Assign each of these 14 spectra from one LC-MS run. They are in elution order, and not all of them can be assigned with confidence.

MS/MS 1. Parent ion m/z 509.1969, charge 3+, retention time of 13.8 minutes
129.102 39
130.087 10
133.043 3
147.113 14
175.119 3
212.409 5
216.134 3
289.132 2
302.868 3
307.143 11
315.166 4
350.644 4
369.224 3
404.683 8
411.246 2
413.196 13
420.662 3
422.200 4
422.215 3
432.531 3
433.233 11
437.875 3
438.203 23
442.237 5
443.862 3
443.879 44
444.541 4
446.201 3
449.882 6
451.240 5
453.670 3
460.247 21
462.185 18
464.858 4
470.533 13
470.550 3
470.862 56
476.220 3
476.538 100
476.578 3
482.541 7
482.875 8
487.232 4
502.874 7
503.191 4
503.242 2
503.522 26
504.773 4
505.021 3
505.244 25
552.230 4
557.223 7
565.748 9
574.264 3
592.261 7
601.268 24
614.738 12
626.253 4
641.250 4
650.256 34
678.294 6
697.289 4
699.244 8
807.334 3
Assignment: KADSRS[Phospho]ES[Phospho]PTC[Carbamidomethyl]K (confidence 0.55) or KADS[Phospho]RSES[Phospho]PTC[Carbamidomethyl]K (confidence 0.35)
The fragments leave the site open.
From protein: FXYD domain-containing ion transport regulator 7 (FXYD7, P58549)
Labelled peaks under the best match:
129.102,y1-H2O
130.087,y1-NH3
133.043,Imm-C(cam)
147.113,y1
289.132,y2-H2O
307.143,y2
315.166,b3
462.185,b8-H3PO4(2+)
476.538,p-H3PO4(3+)
487.232,y4-H2O
503.191,p-H2O(3+)
503.522,p-NH3(3+)
505.244,y4
557.223,y9-H3PO4(2+)
574.264,y5-H3PO4
614.738,y10-H3PO4(2+)
641.250,b11-H3PO4(2+)
650.256,y11-H3PO4(2+)
699.244,y11(2+)

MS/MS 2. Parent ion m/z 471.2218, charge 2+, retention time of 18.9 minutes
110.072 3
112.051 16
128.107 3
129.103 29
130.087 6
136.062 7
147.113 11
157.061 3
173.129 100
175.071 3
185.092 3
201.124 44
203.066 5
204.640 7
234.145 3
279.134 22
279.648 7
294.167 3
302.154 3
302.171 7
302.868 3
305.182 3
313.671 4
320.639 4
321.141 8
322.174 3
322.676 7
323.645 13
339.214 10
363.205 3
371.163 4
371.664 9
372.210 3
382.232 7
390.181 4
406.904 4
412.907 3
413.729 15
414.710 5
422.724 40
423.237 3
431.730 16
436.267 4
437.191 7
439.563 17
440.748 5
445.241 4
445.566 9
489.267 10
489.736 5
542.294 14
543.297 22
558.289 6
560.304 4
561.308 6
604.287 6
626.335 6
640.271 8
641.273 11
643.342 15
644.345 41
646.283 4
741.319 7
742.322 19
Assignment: TVTPAS[Phospho]SAK (confidence 0.90) or TVTPASS[Phospho]AK (confidence 0.05)
The fragments leave the site open.
Modified residues: phosphorylation on S6; Chemical formula: C36H65N10O17P; Monoisotopic mass: 940.4267 Da; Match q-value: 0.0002; From protein: Dihydropyrimidinase-related protein 2 (DPYSL2, Q16555)
Labelled peaks under the best match:
129.103,y1-H2O
130.087,y1-NH3
147.113,y1
173.129,a2
201.124,b2
302.171,b3
305.182,y3
320.639,y6(2+)
322.174,y7-H3PO4(2+)
371.163,y7(2+)
445.241,y5-H3PO4
542.294,y6-H3PO4
640.271,y6
643.342,y7-H3PO4
741.319,y7

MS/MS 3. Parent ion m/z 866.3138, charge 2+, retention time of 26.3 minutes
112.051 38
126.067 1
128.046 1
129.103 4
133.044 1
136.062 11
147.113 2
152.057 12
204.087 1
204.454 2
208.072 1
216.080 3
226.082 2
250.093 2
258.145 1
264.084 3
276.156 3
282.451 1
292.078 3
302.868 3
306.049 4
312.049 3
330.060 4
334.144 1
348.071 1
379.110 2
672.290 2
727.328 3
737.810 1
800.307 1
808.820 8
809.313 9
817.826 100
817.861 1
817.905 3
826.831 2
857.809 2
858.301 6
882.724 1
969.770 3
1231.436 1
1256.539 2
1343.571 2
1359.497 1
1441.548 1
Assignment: C[Carbamidomethyl]MSC[Carbamidomethyl]SS[Phospho]YRESQEK (confidence 0.30) or C[Carbamidomethyl]MSC[Carbamidomethyl]SSYRES[Phospho]QEK (confidence 0.25) or C[Carbamidomethyl]MSC[Carbamidomethyl]S[Phospho]SYRESQEK (confidence 0.25) or something unlisted (confidence 0.20)
The fragments leave the site open.
From protein: Receptor-type tyrosine-protein phosphatase zeta (PTPRZ1, P23471)
Labelled peaks under the best match:
129.103,y1-H2O
133.044,a1
147.113,y1
258.145,y2-H2O
264.084,a2
276.156,y2
292.078,b2
379.110,b3
857.809,p-NH3(2+)

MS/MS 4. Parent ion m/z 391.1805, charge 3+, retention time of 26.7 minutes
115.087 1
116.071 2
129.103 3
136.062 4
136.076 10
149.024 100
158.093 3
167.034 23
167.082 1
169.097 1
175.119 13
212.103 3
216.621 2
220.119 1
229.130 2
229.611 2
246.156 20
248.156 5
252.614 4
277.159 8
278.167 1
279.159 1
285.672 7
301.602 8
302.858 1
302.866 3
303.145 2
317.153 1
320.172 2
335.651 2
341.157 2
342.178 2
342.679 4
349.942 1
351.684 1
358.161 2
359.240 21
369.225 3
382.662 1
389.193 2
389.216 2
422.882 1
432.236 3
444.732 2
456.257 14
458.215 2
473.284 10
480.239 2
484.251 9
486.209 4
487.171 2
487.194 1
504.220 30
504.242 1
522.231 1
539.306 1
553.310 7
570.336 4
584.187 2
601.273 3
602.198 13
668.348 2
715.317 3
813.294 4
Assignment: YRS[Phospho]DPNLAR (confidence 0.99)
Modified residues: phosphorylation on S3; Chemical formula: C46H75N16O18P; Monoisotopic mass: 1170.5183 Da; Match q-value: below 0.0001
Labelled peaks:
136.076,Imm-Y
158.093,y1-NH3
175.119,y1
212.103,internal-PN
229.130,y2-NH3
246.156,y2
252.614,b4-H3PO4(2+)
277.159,y5-NH3(2+)
285.672,y5(2+)
301.602,b4(2+)
303.145,b2-NH3
320.172,b2
358.161,b6-H3PO4(2+)
359.240,y3
389.193,b3-H3PO4
456.257,y4-NH3
473.284,y4
487.171,b3
504.220,b4-H3PO4
553.310,y5-NH3
570.336,y5
584.187,b4-H2O
601.273,b5-H3PO4
602.198,b4
715.317,b6-H3PO4
813.294,b6

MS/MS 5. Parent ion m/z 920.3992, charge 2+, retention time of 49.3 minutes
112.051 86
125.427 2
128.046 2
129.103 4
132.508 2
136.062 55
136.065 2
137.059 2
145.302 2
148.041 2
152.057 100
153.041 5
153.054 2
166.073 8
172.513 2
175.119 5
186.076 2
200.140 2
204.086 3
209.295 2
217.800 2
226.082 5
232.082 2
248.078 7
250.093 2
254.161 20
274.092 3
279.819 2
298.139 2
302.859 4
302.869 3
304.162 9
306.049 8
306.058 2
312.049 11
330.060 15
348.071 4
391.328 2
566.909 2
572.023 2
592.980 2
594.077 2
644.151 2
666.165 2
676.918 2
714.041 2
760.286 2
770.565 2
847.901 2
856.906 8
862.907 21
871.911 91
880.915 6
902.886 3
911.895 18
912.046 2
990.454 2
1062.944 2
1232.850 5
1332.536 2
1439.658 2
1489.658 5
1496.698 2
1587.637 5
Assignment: RPSS[Phospho]LNDLDQSQDER (confidence 0.40) or RPS[Phospho]SLNDLDQSQDER (confidence 0.35) or RPSSLNDLDQS[Phospho]QDER (confidence 0.10)
The fragments leave the site open.
From protein: Janus kinase and microtubule-interacting protein 3 (JAKMIP3, Q5VZ66)
Labelled peaks under the best match:
175.119,y1
254.161,b2
304.162,y2
911.895,p-NH3(2+)
990.454,y8

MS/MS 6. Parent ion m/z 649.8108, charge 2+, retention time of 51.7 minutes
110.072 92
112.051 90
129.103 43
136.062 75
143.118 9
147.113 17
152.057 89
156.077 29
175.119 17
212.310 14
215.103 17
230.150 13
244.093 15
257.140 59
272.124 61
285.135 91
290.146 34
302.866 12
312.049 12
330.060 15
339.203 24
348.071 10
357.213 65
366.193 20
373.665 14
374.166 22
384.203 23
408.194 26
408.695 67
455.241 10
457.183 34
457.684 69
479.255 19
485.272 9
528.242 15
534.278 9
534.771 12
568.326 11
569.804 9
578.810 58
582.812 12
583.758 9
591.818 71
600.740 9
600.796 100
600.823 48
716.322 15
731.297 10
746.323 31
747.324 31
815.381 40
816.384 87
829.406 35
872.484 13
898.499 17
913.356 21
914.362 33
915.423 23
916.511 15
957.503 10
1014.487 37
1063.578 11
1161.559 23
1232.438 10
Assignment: HFVALSTNTT[Phospho]K (confidence 0.55) or HFVALS[Phospho]TNTTK (confidence 0.25) or HFVALSTNT[Phospho]TK (confidence 0.10) or HFVALST[Phospho]NTTK (confidence 0.10)
The fragments leave the site open.
From protein: Glucose-6-phosphate isomerase (GPI, P06744)
Labelled peaks under the best match:
110.072,Imm-H
129.103,y1-H2O
147.113,y1
230.150,y2-H3PO4
257.140,a2
285.135,b2
366.193,b3-H2O
384.203,b3
455.241,b4
568.326,b5
600.823,p-H3PO4(2+)
731.297,y6
915.423,y8
916.511,y9-H3PO4
1014.487,y9
1063.578,y10-H3PO4
1161.559,y10

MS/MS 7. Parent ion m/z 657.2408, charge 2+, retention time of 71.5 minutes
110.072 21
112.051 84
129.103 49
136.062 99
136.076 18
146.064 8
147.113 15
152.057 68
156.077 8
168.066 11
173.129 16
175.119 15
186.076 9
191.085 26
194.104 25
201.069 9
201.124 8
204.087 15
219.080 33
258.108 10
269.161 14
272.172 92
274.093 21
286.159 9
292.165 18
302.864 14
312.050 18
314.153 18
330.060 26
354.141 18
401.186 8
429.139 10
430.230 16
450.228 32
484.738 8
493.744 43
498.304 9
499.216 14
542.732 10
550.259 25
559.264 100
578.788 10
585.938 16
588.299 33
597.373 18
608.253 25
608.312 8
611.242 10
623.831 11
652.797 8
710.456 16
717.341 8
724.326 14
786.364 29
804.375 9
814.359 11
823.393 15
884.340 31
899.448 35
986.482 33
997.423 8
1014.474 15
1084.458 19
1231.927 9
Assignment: MSIS[Phospho]EGTVS[Phospho]DK (confidence 0.98)
Modified residues: phosphorylation on S4 and phosphorylation on S9; Chemical formula: C46H82N12O26P2S; Monoisotopic mass: 1312.4659 Da; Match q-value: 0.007; From protein: Microtubule-associated protein 1B (MAP1B, P46821)
Labelled peaks:
129.103,y1-H2O
147.113,y1
191.085,a2
201.069,b2-H2O
219.080,b2
314.153,b3-H2O
401.186,b4-H3PO4
429.139,y3
430.230,y4-H3PO4
499.216,y9-H3PO4(2+)
542.732,y10-H3PO4(2+)
588.299,y6-H3PO4
608.253,p-H3PO4(2+)
611.242,y5-H2O
717.341,y7-H3PO4
884.340,y8-H3PO4
997.423,y9-H3PO4
1084.458,y10-H3PO4

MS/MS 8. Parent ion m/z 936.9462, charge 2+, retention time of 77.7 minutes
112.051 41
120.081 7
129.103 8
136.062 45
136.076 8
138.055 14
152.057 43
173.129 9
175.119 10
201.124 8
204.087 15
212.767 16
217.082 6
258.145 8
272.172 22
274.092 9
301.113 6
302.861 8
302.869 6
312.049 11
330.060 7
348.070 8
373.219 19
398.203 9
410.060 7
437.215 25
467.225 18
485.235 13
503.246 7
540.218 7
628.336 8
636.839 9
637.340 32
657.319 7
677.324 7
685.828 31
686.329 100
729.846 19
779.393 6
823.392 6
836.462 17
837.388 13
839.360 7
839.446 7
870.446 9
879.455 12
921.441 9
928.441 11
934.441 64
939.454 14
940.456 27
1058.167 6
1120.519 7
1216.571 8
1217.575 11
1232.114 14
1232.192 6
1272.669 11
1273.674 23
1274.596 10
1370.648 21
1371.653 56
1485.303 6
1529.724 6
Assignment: SLGSASPGPGQPPLSS[Phospho]PTR (confidence 0.95)
Modified residues: phosphorylation on S16; Chemical formula: C76H126N23O30P; Monoisotopic mass: 1871.8779 Da; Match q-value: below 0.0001; From protein: Palmitoyltransferase ZDHHC5 (ZDHHC5, Q9C0B5)
Labelled peaks:
173.129,a2
175.119,y1
201.124,b2
258.145,b3
373.219,y3
398.203,b5-H2O
437.215,internal-PGPGQ
485.235,b6-H2O
503.246,b6
540.218,y4
636.839,y13-H3PO4(2+)
657.319,b8
685.828,y13(2+)
836.462,y8-H3PO4
837.388,y7
921.441,b11-H2O
928.441,p-NH3(2+)
934.441,y8
939.454,b11
1216.571,y11
1217.575,y11 13C
1272.669,y13-H3PO4
1370.648,y13

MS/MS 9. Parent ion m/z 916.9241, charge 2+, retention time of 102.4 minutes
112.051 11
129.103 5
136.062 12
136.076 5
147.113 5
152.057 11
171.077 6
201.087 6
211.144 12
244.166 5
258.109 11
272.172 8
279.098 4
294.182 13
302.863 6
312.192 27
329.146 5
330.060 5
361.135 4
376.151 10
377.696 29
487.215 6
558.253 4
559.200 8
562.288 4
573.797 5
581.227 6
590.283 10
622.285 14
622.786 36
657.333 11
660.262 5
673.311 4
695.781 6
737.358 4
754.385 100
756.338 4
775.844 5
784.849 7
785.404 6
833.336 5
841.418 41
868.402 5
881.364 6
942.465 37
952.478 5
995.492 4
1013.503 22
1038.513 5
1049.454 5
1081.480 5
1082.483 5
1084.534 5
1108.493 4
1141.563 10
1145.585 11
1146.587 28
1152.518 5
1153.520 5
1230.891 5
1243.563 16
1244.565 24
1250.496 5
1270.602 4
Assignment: DYPLTPPPS[Phospho]PTVDEPK (confidence 0.85) or something unlisted (confidence 0.15)
Modified residues: phosphorylation on S9; Chemical formula: C80H122N17O30P; Monoisotopic mass: 1831.8281 Da; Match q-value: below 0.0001; From protein: Intermembrane lipid transfer protein VPS13D (VPS13D, Q5THJ4)
Labelled peaks:
129.103,y1-H2O
136.076,Imm-Y
147.113,y1
244.166,y2
279.098,b2
376.151,b3
562.288,a5
590.283,b5
622.285,y11(2+)
785.404,y7
1049.454,y9
1145.585,y11-H3PO4
1243.563,y11

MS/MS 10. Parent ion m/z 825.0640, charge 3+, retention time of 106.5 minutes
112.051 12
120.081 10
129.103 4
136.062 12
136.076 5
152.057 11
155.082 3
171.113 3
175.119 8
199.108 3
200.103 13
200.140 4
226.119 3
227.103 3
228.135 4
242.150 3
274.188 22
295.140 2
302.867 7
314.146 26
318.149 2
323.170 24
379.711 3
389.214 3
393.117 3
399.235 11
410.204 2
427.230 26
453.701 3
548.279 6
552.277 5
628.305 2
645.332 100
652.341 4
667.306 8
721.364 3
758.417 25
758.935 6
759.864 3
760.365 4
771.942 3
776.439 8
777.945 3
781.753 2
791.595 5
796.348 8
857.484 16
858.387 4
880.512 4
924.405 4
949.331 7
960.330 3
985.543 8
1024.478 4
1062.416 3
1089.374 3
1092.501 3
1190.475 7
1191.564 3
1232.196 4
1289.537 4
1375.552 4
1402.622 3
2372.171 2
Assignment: AQNLPQS[Phospho]PENTDLQVIPGSQTR (confidence 0.90) or AQNLPQSPENT[Phospho]DLQVIPGSQTR (confidence 0.10)
The fragments leave the site open.
Modified residues: phosphorylation on S7; Chemical formula: C100H166N31O40P; Monoisotopic mass: 2472.1646 Da; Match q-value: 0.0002; From protein: Metal transporter CNNM3 (CNNM3, Q8NE01)
Labelled peaks under the best match:
155.082,internal-PG
175.119,y1
199.108,internal-PE-CO
200.103,b2
200.140,internal-NL-CO
226.119,internal-PQ
227.103,internal-PE
228.135,internal-NL
242.150,internal-LQ
314.146,b3
323.170,y6(2+)
379.711,y7(2+)
393.117,internal-PQS[Phospho]
399.235,a4
410.204,b4-NH3
427.230,b4
548.279,y5
628.305,y6-NH3
645.332,y6
652.341,b6
721.364,b7-H3PO4
758.417,y7
857.484,y8
985.543,y9
1375.552,b12

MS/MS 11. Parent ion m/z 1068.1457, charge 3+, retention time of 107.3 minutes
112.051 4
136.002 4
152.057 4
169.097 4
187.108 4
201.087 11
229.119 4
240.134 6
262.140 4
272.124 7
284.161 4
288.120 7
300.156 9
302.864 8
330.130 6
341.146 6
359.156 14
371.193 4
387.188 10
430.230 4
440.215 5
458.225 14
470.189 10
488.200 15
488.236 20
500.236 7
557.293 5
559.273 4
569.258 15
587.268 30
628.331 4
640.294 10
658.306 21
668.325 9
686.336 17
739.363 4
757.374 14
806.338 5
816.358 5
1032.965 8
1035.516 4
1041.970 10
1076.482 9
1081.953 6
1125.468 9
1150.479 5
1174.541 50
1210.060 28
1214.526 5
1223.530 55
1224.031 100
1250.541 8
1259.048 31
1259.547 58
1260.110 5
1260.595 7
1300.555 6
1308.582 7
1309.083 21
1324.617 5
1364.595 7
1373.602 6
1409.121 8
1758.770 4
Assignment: VSAEAEVAPVSPEVT[Phospho]QEVVEEHC[Carbamidomethyl]ASPEDK (confidence 0.50) or VSAEAEVAPVS[Phospho]PEVTQEVVEEHC[Carbamidomethyl]ASPEDK (confidence 0.20) or VSAEAEVAPVSPEVTQEVVEEHC[Carbamidomethyl]AS[Phospho]PEDK (confidence 0.20)
The fragments leave the site open.
From protein: Microtubule-associated protein 1B (MAP1B, P46821)
Labelled peaks under the best match:
169.097,b2-H2O
187.108,b2
201.087,internal-AE
229.119,internal-EV
240.134,b3-H2O
262.140,y2
272.124,internal-AEA
284.161,internal-PVS
288.120,internal-SAE
300.156,internal-AEV
330.130,internal-EAE
359.156,internal-SAEA
371.193,internal-AEVA
387.188,b4
430.230,a5
440.215,b5-H2O
458.225,b5
488.236,y4
559.273,a6
569.258,b6-H2O
587.268,b6
668.325,b7-H2O
686.336,b7
739.363,b8-H2O
757.374,b8
806.338,y7
1032.965,y18-H3PO4(2+)
1076.482,y19-H3PO4(2+)
1081.953,y18(2+)
1125.468,y19(2+)
1174.541,y21-H3PO4(2+)
1210.060,y22-H3PO4(2+)
1214.526,y21-H2O(2+)
1223.530,y21(2+)
1224.031,y21(2+) 13C
1250.541,y22-NH3(2+)
1259.048,y22(2+)
1259.547,y22(2+) 13C
1300.555,y11
1308.582,y23(2+)
1309.083,y23(2+) 13C
1364.595,y24-NH3(2+)

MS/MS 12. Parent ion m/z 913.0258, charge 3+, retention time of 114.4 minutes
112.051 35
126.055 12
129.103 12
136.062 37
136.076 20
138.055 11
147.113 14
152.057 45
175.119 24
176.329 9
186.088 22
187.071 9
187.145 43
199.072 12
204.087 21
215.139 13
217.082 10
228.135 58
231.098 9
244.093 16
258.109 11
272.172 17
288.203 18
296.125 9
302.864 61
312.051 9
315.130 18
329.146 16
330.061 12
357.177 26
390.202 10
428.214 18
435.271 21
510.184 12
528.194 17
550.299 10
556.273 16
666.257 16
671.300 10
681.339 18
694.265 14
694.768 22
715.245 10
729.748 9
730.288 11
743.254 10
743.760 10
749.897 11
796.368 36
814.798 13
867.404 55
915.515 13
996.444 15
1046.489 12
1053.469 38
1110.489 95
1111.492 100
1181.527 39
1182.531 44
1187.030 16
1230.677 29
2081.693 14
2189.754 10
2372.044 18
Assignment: VQEAQDSDSDS[Phospho]EGGAAGGEADMDFLR (confidence 0.50) or VQEAQDSDS[Phospho]DSEGGAAGGEADMDFLR (confidence 0.30) or VQEAQDS[Phospho]DSDSEGGAAGGEADMDFLR (confidence 0.20)
The fragments leave the site open.
From protein: NAD-dependent protein deacetylase sirtuin-2 (SIRT2, Q8IXJ6)
Labelled peaks under the best match:
175.119,y1
186.088,internal-GGA
228.135,b2
244.093,internal-EGG
258.109,internal-GEA
288.203,y2
315.130,internal-AQD
329.146,internal-QEA
357.177,b3
428.214,b4
435.271,y3
550.299,y4
556.273,b5
671.300,b6
681.339,y5
796.368,y6
867.404,y7
996.444,y8
1053.469,y9
1110.489,y10
1111.492,y10 13C
1181.527,y11
1182.531,y11 13C

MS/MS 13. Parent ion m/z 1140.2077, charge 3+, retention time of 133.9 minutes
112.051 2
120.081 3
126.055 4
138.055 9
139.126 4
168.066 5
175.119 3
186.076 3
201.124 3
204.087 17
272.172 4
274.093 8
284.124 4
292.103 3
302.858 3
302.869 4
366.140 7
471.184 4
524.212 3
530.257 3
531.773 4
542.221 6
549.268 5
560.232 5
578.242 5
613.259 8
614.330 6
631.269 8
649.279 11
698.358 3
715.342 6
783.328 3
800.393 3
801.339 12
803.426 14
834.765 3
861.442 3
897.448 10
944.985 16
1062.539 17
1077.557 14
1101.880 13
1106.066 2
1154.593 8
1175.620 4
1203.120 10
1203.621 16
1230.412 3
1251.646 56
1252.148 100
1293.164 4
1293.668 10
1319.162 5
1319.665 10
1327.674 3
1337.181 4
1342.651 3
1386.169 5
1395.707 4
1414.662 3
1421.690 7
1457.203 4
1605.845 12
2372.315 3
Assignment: SSSSSAAAST[Phospho]PPPGPPAPADPLGYLPLHGGYQYK (confidence 0.85) or something unlisted (confidence 0.15)
Modified residues: phosphorylation on T10; Chemical formula: C151H225N38O51P; Monoisotopic mass: 3417.5919 Da; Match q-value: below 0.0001; From protein: Putative RNA-binding protein 15B (RBM15B, Q8NDT2)
Labelled peaks:
284.124,internal-PAD
531.773,y9(2+)
549.268,internal-PPAPAD
560.232,b7-H2O
578.242,b7
631.269,b8-H2O
649.279,b8
698.358,y12(2+)
715.342,y6
803.426,y14(2+)
944.985,y17(2+)
1062.539,y9
1077.557,y20(2+)
1106.066,y21(2+)
1154.593,y22(2+)
1175.620,y10
1203.120,y23(2+)
1203.621,y23(2+) 13C
1251.646,y24(2+)
1252.148,y24(2+) 13C
1293.164,y25-H3PO4(2+)
1293.668,y25-H3PO4(2+) 13C
1395.707,y12
1605.845,y14

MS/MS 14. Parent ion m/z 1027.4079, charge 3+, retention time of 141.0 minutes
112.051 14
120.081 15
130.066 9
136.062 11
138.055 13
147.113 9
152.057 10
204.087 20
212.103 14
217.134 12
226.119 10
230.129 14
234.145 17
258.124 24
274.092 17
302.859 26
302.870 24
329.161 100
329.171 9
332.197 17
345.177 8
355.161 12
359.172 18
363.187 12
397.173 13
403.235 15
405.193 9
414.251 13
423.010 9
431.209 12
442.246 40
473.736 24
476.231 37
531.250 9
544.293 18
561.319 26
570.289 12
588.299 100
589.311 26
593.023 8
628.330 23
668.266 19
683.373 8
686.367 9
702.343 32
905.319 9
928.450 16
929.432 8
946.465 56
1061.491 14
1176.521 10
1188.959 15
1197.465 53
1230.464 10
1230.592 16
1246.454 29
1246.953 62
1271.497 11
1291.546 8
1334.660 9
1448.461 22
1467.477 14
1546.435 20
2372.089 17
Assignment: AWALFPPS[Phospho]DDYDDTDDDDPFNPQESK (confidence 0.55) or AWALFPPSDDYDDT[Phospho]DDDDPFNPQESK (confidence 0.40)
The fragments leave the site open.
From protein: Protein tweety homolog 1 (TTYH1, Q9H313)
Labelled peaks under the best match:
120.081,Imm-F
147.113,y1
212.103,internal-NP
226.119,internal-PQ
230.129,a2
234.145,y2
258.124,b2
329.161,b3
332.197,internal-ALF
345.177,y3-H2O
355.161,internal-PQE
359.172,internal-PFN
363.187,y3
414.251,a4
442.246,b4
473.736,y8(2+)
531.250,y9(2+)
561.319,a5
570.289,y5-H2O
588.299,y5
589.311,b5
686.367,b6
702.343,y6
928.450,y8-H2O
929.432,y8-NH3
946.465,y8
1061.491,y9
1176.521,y10
1197.465,y21-H3PO4(2+)
1246.454,y21(2+)
1246.953,y21(2+) 13C
1291.546,y11

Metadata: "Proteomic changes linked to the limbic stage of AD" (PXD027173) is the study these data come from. The specimen is from Homo sapiens. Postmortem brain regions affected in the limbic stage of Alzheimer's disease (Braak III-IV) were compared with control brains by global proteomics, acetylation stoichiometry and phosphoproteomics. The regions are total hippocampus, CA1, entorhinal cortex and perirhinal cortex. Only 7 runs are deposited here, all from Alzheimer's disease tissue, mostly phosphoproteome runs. Recorded for this sample: material: brain tissue, entorhinal cortex; clinical group: Alzheimer's disease (Braak stage III-IV); extract: Fe(III)-IMAC phosphopeptide enrichment. The enzyme used for digestion was trypsin. Which instrument and fragmentation? Q Exactive HF and HCD.